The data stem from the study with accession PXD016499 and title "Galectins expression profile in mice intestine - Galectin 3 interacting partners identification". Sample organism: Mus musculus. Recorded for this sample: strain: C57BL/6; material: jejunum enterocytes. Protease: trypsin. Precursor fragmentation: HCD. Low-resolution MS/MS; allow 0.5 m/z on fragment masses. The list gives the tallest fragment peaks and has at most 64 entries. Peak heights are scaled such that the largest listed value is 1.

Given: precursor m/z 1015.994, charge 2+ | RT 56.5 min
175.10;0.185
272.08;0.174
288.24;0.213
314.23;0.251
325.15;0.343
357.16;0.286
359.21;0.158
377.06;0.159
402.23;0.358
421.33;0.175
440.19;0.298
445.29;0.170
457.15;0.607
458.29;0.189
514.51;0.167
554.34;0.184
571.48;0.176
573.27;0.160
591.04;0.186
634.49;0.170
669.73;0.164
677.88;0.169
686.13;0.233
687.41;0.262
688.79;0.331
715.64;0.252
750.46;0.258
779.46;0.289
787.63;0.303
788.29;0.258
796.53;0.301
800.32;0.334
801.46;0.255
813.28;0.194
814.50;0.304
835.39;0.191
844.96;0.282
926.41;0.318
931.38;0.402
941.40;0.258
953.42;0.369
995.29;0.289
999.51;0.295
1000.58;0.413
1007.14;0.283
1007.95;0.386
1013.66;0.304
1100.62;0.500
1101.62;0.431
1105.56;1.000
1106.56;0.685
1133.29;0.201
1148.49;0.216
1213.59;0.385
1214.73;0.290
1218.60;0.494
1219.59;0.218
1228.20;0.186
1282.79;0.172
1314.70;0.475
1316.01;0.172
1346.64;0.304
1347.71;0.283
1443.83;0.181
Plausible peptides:
1) SPSANPMQISSTDNELAIR	confident
Modifications: none; Molecular formula: C83H139N25O32S; Calculated mass: 2029.9739 Da; Bond coverage: 11 of 18; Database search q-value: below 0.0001; Source protein: Cubilin (Cubn, Q9JLB4); Organism: Mus musculus; Observed mass: 2029.973 Da
Identified fragments: 1105.56 y10; 1106.56 y10 M+1; 457.15 b5; 1100.62 b11; 1218.60 y11; 1101.62 b11 M+1; 931.38 y8; 1007.95 prec-NH3++; 325.15 b4-H2O; 926.41 b9; 1346.64 y12; 440.19 b5-NH3; 1007.14 prec-H2O++; 1347.71 y12 M+1; 844.96 y15++; 1219.59 y11 M+1; 288.24 y2; 813.28 b8; 458.29 b5 M+1; 175.10 y1; 554.34 b6; 272.08 b3; 359.21 y3